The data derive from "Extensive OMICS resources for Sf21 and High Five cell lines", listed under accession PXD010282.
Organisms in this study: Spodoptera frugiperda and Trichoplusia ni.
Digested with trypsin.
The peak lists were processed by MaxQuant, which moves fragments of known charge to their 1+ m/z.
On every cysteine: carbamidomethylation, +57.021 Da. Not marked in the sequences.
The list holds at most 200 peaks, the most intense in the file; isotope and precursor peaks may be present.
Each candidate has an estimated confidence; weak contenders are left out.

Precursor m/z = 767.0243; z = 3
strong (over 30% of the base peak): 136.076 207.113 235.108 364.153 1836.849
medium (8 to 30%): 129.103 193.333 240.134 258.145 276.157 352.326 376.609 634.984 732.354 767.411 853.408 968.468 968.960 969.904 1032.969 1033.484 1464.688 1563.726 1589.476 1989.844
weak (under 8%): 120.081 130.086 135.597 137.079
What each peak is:
276.16  y2
732.35  y12^2
853.41  y14^2
1836.85  y15
968.47  y16^2
1032.97  y17^2
235.11  b2
364.15  b3
1464.69  b12
129.10  y1-H2O
130.09  y1-NH3
258.15  y2-H2O
207.11  a2
136.08  immonium Y
137.08  immonium Y M+1
Top candidate: YAEVMNQLDMLRSEVEDEK, probability 0.90
PTMs: none; Monoisotopic mass: 2298.0508 Da; Intensity explained: 72%; Bonds covered: 7 of 18; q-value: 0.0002; Protein match: Protein lava lamp-like (LOC113508037, A0A7E5X0V2); Protein positions: 2442-2460